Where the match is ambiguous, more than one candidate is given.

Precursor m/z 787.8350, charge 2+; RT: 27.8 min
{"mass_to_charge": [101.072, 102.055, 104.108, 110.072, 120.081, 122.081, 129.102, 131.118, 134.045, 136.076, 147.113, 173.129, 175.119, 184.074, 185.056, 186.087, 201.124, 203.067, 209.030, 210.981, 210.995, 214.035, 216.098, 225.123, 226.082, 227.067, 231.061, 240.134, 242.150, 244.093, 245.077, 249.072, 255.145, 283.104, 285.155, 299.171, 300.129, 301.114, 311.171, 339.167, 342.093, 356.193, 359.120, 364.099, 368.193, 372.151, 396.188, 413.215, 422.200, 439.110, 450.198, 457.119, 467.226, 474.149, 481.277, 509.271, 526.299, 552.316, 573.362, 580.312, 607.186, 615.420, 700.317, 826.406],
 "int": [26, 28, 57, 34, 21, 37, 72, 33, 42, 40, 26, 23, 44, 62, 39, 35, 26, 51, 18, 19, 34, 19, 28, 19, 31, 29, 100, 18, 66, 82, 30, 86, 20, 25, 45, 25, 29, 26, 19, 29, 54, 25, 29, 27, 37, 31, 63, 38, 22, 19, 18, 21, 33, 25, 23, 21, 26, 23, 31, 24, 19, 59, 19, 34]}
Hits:
#1 LQGNLAGGDAANEDDD, probability 99%
Monoisotopic mass: 1573.6492 Da; Mass error: +4.0 ppm; Order not fixed by the main ion series: L1-Q2, A6-D9, N12-E13
Peak identities: y1 +D 134.045 | y2 +D 249.072 | y3 +D 364.099 | y5 +NE 607.186 | b2 +LQ 242.150 | b3 +G 299.171 | b4 +N 413.215 | b5 +L 526.299 | b9 826.406 | y2-H2O 231.061 | b2-NH3 225.123 | b4-NH3 396.188 | b5-NH3 509.271 | b6-NH3 580.312 | internal AGG 186.087 | internal GDA 244.093 | internal GNL 285.155 | internal QGN 300.129 | internal AGGD 301.114 | internal GNLA 356.193 | internal NED 359.120 | internal DAAN 372.151 | internal NEDD 474.149 | imm(Q) 101.072 | imm(E) 102.055

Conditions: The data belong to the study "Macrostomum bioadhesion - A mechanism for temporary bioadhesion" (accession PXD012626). The sample was obtained from Macrostomum lignano. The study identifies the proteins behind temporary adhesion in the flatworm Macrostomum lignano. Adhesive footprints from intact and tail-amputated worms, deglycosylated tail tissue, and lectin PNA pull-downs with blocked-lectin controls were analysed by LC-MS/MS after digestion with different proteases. The sample: strain: DV1. The protease used was trypsin. Mass spectrometer Q Exactive, fragmentation HCD.